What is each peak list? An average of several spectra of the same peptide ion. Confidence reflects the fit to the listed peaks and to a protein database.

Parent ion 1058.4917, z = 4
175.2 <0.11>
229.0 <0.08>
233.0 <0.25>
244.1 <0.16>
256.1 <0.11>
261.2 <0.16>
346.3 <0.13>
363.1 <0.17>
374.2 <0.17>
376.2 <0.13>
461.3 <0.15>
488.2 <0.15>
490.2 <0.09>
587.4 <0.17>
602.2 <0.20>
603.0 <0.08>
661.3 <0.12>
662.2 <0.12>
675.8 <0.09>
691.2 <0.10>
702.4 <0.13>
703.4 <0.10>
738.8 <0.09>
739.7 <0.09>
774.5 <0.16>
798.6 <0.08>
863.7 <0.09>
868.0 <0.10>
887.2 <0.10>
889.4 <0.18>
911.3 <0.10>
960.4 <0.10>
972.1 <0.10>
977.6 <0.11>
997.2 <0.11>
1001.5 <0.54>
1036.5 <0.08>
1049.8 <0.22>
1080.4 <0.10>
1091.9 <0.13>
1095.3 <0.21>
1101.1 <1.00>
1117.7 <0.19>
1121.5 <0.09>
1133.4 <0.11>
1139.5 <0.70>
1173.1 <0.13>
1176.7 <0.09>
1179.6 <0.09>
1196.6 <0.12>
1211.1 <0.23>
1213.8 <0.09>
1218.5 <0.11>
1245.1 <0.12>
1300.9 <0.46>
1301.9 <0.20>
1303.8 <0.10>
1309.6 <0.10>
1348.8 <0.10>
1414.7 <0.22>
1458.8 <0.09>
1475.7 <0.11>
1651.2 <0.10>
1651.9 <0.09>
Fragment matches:
| m/z | ion |
|---|---|
| 175.2 | y1+ |
| 229.0 | b2+ |
| 461.3 | a4+ |
| 602.2 | b5+ |
| 603.0 | b5+ isotope |
| 661.3 | y5+ |
| 774.5 | y6+ |
| 889.4 | y7+ |
| 1049.8 | y28+++ |
| 1101.1 | y30+++ |
| 1117.7 | y9+ |
| 1139.5 | y31+++ |
| 1176.7 | y21++ |
| 1218.5 | y10+ |
| 1245.1 | y22++ |
| 1475.7 | y13+ |
| 1651.2 | y30++ |
Top candidate: LDPYIN[+0.9840]VDPGTMSPIQHGEVFVTEDGAETDLDLGHYER [very likely]
Modified residues: deamidation on N6 | Elemental formula: C185H276N46O66S | Share of listed intensity explained: 36% | Bonds covered: 14 of 37 | Protein: CTP synthase (pyrG, P0A7E5)

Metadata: The origin of the sample is Escherichia coli. Fragmentation type: HCD. MS2 resolution: low (0.5 m/z tolerance).